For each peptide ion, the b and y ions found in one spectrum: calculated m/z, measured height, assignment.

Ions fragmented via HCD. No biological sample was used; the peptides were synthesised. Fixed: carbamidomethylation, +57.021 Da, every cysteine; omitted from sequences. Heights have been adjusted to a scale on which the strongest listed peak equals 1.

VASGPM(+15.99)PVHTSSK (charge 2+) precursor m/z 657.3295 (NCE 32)
<peaks>
147.113  0.08 (y1)
171.113  0.30 (b2)
234.145  0.12 (y2)
258.145  0.07 (b3)
321.177  0.16 (y3)
422.225  0.25 (y4)
500.250  0.66 (y9^2)
528.761  0.48 (y10^2)
559.283  0.26 (y5)
572.277  0.65 (y11^2)
607.795  0.23 (y12^2)
755.405  1.00 (y7)
902.440  0.12 (y8)
999.493  0.17 (y9)
1056.514  0.17 (y10)
1143.546  0.23 (y11)
</peaks>

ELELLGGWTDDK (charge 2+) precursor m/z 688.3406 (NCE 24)
<peaks>
147.113  0.10 (y1)
243.134  0.48 (b2)
372.177  0.22 (b3)
478.214  0.11 (y4)
485.261  0.17 (b4)
598.345  0.12 (b5)
664.294  0.07 (y5)
721.315  0.20 (y6)
778.337  1.00 (y7)
891.421  0.50 (y8)
1004.505  0.20 (y9)
</peaks>

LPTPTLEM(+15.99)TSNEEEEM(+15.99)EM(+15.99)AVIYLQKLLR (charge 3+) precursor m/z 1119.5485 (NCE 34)
<peaks>
175.119  0.37 (y1)
211.144  0.30 (b2)
288.203  0.18 (y2)
312.192  0.31 (b3)
401.287  0.28 (y3)
467.298  0.09 (y7^2)
510.292  0.11 (b5)
523.840  0.09 (y8^2)
529.382  0.23 (y4)
608.892  0.08 (y10^2)
623.376  0.12 (b6)
657.441  0.32 (y5)
752.419  0.16 (b7)
770.525  0.43 (y6)
899.454  0.09 (b8)
933.588  1.00 (y7)
1000.502  0.09 (b9)
1046.672  0.96 (y8)
1087.534  0.14 (b10)
1145.740  0.50 (y9)
1216.778  0.39 (y10)
1330.620  0.08 (b12)
1459.662  0.18 (b13)
</peaks>

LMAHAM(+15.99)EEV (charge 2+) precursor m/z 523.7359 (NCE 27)
<peaks>
118.086  0.45 (y1)
245.132  0.16 (b2)
247.129  0.05 (y2)
316.169  0.02 (b3)
336.154  0.06 (b6^2)
376.171  0.02 (y3)
400.675  0.36 (b7^2)
453.228  0.10 (b4)
465.196  0.56 (b8^2)
594.244  0.02 (y5)
671.300  0.31 (b6)
731.303  0.03 (y6)
800.343  0.87 (b7)
802.340  0.25 (y7)
929.386  1.00 (b8)
933.380  0.12 (y8)
</peaks>

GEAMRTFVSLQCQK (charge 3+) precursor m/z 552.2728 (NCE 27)
<peaks>
147.113  0.05 (y1)
187.071  0.25 (b2)
258.108  0.03 (b3)
273.129  0.01 (b5^2)
275.171  0.03 (y2)
282.134  0.01 (y4^2)
323.652  0.01 (b6^2)
338.676  0.04 (y5^2)
382.192  0.04 (y6^2)
397.187  0.06 (b7^2)
431.726  0.02 (y7^2)
435.202  0.15 (y3)
446.721  0.03 (b8^2)
490.237  0.03 (b9^2)
545.250  0.13 (b5)
563.261  0.30 (y4)
633.835  0.06 (y10^2)
646.298  0.05 (b6)
676.345  0.17 (y5)
699.355  0.20 (y11^2)
734.874  1.00 (y12^2)
763.377  0.65 (y6)
793.366  0.30 (b7)
799.395  0.01 (y13^2)
862.445  0.11 (y7)
892.435  0.14 (b8)
979.467  0.07 (b9)
1092.551  0.02 (b10)
</peaks>

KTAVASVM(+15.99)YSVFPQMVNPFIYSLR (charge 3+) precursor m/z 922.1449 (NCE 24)
<peaks>
175.119  0.13 (y1)
375.235  0.11 (y3)
400.255  0.08 (b4)
471.293  0.08 (b5)
527.766  0.07 (b10^2)
538.298  0.25 (y4)
650.834  0.08 (b12^2)
732.887  1.00 (y12^2)
806.421  0.42 (y13^2)
828.910  0.23 (b15^2)
878.444  0.06 (b16^2)
895.504  0.84 (y7)
935.466  0.06 (b17^2)
967.492  0.09 (b9)
1009.547  0.69 (y8)
1054.521  0.18 (y17^2)
1054.524  0.18 (b10)
1108.615  0.37 (y9)
1153.592  0.44 (b11)
1300.661  0.70 (b12)
1464.767  0.52 (y12)
</peaks>

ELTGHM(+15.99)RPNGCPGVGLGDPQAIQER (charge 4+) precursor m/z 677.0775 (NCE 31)
<peaks>
175.119  0.08 (y1)
243.134  0.02 (b2)
273.156  0.02 (y4^2)
304.162  0.05 (y2)
372.704  0.02 (y6^2)
401.203  0.01 (b4)
421.230  1.00 (y7^2)
423.854  0.02 (b11^3)
432.220  0.18 (y3)
456.205  0.01 (b12^3)
475.212  0.02 (b13^3)
478.743  0.04 (y8^2)
527.242  0.03 (b15^3)
538.262  0.02 (b5)
545.304  0.26 (y4)
564.936  0.01 (b16^3)
616.341  0.51 (y5)
622.286  0.01 (b18^3)
635.277  0.17 (b11^2)
654.637  0.01 (b19^3)
685.297  0.02 (b6)
712.314  0.35 (b13^2)
721.002  0.02 (b21^3)
744.400  0.19 (y6)
761.848  0.26 (b14^2)
790.359  0.55 (b15^2)
841.453  0.53 (y7)
846.901  0.08 (b16^2)
875.412  0.06 (b17^2)
884.426  0.02 (y17^2)
932.925  0.35 (b18^2)
956.480  0.04 (y8)
981.451  0.01 (b19^2)
1013.501  0.11 (y9)
1080.999  0.01 (b21^2)
1183.607  0.02 (y11)
1269.546  0.02 (b11)
</peaks>

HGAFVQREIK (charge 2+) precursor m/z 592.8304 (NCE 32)
<peaks>
147.113  0.24 (y1)
195.088  0.68 (b2)
260.197  0.13 (y2)
266.125  0.26 (b3)
389.239  0.02 (y3)
398.714  0.02 (b7^2)
413.193  0.13 (b4)
460.272  0.01 (y7^2)
463.236  0.34 (b8^2)
495.790  0.02 (y8^2)
512.262  0.09 (b5)
519.778  0.39 (b9^2)
524.301  0.22 (y9^2)
545.341  0.05 (y4)
640.320  0.03 (b6)
673.399  0.15 (y5)
772.468  0.18 (y6)
796.421  0.02 (b7)
919.536  0.45 (y7)
925.464  0.11 (b8)
990.573  0.48 (y8)
1047.595  1.00 (y9)
</peaks>

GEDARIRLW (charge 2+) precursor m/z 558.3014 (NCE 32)
<peaks>
187.071  0.08 (b2)
205.097  0.08 (y1)
302.098  0.05 (b3)
318.181  0.04 (y2)
372.237  0.03 (y5^2)
373.135  0.01 (b4)
399.714  0.15 (b7^2)
407.756  1.00 (y6^2)
456.257  0.03 (b8^2)
465.269  0.94 (y7^2)
474.282  0.04 (y3)
529.237  0.02 (b5)
529.791  0.01 (y8^2)
587.366  0.09 (y4)
642.321  0.01 (b6)
911.506  0.01 (b8)
929.532  0.01 (y7)
</peaks>